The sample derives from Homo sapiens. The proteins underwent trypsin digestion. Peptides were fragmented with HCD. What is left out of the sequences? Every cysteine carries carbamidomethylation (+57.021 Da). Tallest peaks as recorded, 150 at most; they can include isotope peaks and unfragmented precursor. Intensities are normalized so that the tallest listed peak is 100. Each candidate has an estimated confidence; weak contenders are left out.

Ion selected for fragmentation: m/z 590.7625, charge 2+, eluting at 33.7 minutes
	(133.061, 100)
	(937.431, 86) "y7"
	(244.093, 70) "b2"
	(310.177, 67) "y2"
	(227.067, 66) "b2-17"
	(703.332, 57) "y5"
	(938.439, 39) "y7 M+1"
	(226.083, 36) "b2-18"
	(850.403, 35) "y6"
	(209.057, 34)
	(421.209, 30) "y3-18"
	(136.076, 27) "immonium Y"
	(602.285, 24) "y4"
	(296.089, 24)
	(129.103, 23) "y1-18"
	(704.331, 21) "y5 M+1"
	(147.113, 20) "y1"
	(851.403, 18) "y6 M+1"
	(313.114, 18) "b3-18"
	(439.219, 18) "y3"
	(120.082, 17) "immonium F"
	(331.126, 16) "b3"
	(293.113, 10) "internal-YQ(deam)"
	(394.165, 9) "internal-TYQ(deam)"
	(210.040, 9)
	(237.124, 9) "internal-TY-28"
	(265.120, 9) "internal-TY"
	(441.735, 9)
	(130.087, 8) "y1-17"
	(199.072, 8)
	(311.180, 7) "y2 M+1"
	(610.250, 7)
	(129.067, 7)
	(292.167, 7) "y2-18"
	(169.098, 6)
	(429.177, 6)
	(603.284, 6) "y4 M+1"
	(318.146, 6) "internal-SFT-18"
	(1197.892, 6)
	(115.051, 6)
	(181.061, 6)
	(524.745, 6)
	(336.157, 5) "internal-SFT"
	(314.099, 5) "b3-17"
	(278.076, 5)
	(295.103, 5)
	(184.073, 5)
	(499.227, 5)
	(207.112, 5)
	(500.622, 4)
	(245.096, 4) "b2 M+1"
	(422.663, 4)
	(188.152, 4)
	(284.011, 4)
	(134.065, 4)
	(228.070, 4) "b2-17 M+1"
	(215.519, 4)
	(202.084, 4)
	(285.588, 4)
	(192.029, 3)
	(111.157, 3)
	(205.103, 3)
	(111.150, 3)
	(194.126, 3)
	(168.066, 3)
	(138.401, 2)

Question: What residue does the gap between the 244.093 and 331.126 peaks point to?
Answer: For a gap of 87.033, the match is serine (S), with residue mass 87.032.

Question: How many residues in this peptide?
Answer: Peptide length = 9 residues.

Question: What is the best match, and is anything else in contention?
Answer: DQSFTYQ(deam)YK - secure, 99%

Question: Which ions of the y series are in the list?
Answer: y1, y2, y3, y4, y5, y6 and y7.